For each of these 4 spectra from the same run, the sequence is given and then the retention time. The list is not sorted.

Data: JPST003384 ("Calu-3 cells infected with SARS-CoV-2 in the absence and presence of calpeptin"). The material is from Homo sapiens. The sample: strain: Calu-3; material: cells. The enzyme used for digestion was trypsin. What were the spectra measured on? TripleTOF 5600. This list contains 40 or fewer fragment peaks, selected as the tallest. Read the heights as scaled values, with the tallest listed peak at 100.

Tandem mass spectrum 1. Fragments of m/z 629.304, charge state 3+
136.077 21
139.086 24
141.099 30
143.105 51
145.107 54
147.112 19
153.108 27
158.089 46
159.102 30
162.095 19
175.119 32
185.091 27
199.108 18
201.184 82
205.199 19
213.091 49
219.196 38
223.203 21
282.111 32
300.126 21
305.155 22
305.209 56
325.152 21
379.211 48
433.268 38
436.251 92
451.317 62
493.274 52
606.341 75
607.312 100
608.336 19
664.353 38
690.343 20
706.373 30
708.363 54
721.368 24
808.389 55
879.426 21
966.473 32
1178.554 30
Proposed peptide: [iTRAQ8plex]-MGNTPDSASDNLGFR
Estimated confidence: 99%
Could also be: none
Assigned peaks:
y1	175.119
y3	379.211
y5	606.341
y6	721.368
y7	808.389
y8	879.426
y9	966.473
y11	1178.554
b1	436.251
b2	493.274
b3	607.312
b4	708.363
y2-NH3	305.155
b4-H2O	690.343
internal TP	199.108
tR = 38.7 min

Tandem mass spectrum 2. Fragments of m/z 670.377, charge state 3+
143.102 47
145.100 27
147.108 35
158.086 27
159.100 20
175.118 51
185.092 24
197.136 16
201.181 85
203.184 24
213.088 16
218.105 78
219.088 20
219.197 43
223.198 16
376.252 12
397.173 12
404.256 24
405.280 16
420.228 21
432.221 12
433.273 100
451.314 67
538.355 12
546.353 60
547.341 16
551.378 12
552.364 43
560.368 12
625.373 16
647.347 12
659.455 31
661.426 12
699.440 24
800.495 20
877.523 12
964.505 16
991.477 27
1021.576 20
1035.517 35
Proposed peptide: [iTRAQ8plex]-QILM[Oxidation]ASGSTTFTK[iTRAQ8plex]
Estimated confidence: 99%
Could also be: none
Assigned peaks:
y1	451.314
y2	552.364
y3	699.440
y4	800.495
b1	433.273
b2	546.353
b3	659.455
b5	877.523
b7	1021.576
a1	405.280
tR = 40.5 min

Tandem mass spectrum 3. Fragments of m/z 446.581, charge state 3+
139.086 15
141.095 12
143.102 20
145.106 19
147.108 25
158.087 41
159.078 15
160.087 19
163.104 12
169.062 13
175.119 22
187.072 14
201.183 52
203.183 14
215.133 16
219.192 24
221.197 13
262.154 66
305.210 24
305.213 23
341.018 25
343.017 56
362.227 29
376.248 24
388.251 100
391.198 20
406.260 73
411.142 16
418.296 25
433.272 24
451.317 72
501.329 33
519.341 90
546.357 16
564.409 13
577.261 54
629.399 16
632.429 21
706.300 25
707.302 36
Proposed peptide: [iTRAQ8plex]-TLLEGEESR
Estimated confidence: 99%
Could also be: none
Assigned peaks:
y1	175.119
y2	262.154
y3	391.198
y5	577.261
y6	706.300
b1	406.260
b2	519.341
b3	632.429
b2-H2O	501.329
cleaved tag	305.213
tR = 33.3 min

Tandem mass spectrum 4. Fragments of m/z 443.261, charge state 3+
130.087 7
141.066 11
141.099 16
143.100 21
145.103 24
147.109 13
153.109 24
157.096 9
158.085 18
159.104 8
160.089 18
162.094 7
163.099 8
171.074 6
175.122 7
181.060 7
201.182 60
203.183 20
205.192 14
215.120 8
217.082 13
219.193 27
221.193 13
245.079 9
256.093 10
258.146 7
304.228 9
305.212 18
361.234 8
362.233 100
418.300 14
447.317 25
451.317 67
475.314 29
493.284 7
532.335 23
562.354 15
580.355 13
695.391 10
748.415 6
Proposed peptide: [iTRAQ8plex]-GIGTDEK[iTRAQ8plex]
Estimated confidence: 99%
Could also be: none
Assigned peaks:
y1	451.317
y2	580.355
y3	695.391
b1	362.233
b2	475.314
b3	532.335
b5	748.415
y2-H2O	562.354
a2	447.317
cleaved tag	305.212
tR = 27.1 min